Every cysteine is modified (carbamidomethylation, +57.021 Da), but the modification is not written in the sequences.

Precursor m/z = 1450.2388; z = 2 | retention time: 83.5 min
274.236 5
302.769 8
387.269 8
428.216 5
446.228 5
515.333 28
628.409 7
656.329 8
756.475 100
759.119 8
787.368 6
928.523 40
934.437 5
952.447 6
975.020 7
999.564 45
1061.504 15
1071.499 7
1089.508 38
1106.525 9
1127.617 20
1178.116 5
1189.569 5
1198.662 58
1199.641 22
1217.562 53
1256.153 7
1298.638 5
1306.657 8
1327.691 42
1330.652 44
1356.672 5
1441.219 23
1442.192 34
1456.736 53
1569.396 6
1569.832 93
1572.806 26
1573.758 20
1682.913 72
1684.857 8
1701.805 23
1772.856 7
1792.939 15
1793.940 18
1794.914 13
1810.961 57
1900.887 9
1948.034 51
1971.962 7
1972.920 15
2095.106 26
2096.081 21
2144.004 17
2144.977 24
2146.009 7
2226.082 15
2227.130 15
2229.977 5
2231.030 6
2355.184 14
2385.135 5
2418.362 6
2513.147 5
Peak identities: y3 (387.269) | y5 (515.333) | y6 (628.409) | y7 (756.475) | y9 (928.523) | y10 (999.564) | y11 (1127.617) | y12 (1198.662) | y13 (1327.691) | y14 (1456.736) | y15 (1569.832) | y16 (1682.913) | y17 (1810.961) | y18 (1948.034) | y19 (2095.106) | y21 (2355.184) | y23²⁺ (1256.153) | y24²⁺ (1306.657) | b5 (446.228) | b9 (952.447) | b10 (1089.508) | b11 (1217.562) | b12 (1330.652) | b15 (1701.805) | b16 (1772.856) | b17 (1900.887) | b18 (1971.962) | b20 (2144.004) | b22 (2385.135) | y17-H2O (1792.939) | y17-NH3 (1793.940) | b5-H2O (428.216) | b7-H2O (656.329) | b8-H2O (787.368) | b9-H2O (934.437) | b10-H2O (1071.499) | a10 (1061.504) | a11 (1189.569) | parent-H2O²⁺ (1441.219)
Top candidate: STVTGVEMFHQILEEAQAGDQLGALVR (99%)
Formula: C125H203N35O42S | Calculated mass: 2898.4546 Da | Precursor mass error: +2.9 ppm | Bond coverage: 19 of 26 | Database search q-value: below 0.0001 | Measured neutral mass: 2898.463 Da

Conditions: Taxonomy: Drosophila melanogaster. The sample: material: flight muscle. Protease used: trypsin. The instrument in this experiment was Q Exactive HF; ions were fragmented by HCD.